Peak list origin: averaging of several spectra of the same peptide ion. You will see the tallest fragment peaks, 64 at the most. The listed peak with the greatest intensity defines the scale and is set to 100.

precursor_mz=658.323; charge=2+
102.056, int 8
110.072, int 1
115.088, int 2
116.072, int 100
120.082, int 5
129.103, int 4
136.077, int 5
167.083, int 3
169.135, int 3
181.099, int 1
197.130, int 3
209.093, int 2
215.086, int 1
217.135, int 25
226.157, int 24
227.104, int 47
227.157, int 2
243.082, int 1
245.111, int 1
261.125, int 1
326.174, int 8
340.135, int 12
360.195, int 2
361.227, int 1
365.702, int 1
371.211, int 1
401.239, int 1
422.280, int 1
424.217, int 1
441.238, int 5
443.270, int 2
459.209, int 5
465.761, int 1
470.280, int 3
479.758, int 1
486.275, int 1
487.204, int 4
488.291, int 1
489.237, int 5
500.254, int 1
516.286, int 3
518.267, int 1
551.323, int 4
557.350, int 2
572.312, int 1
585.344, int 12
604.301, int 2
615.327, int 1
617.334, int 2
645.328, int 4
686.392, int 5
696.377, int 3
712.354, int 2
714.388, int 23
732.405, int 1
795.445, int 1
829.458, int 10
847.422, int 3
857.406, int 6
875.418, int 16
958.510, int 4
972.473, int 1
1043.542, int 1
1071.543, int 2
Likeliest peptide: E[Glu->pyro-Glu]MPFPKYPVEP (very high, 99%)
Mods: cyclisation to pyroglutamate on E1
Elemental formula: C64H90N12O16S
Monoisotopic mass: 1314.6318 Da
Order not fixed by the main ion series: E1-M2
Ions assigned:
- 102.06: immonium E
- 116.07: y1
- 120.08: immonium F
- 136.08: immonium Y
- 169.14: int(PV-CO)
- 197.13: int(PV)
- 215.09: a2
- 226.16: int(PK)
- 227.10: y2-H2O
- 227.16: int(PK)+i
- 243.08: b2
- 261.13: int(YP)
- 326.17: y3-H2O
- 340.14: b3
- 360.20: int(YPV)
- 441.24: y4
- 459.21: a4
- 470.28: int(PFPK)
- 479.76: y8-H2O²⁺
- 486.28: int(PKYP)
- 487.20: b4
- 488.29: int(KYPV)
- 489.24: int(YPVE)
- 585.34: int(PKYPV)
- 604.30: y5
- 712.35: b6
- 714.39: y6-H2O
- 732.41: y6
- 829.46: y7
- 847.42: a7
- 857.41: b7-H2O
- 875.42: b7
- 958.51: y8-H2O
- 972.47: b8
- 1043.54: a9
- 1071.54: b9

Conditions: Species of origin: Escherichia coli. Peptides were fragmented with HCD.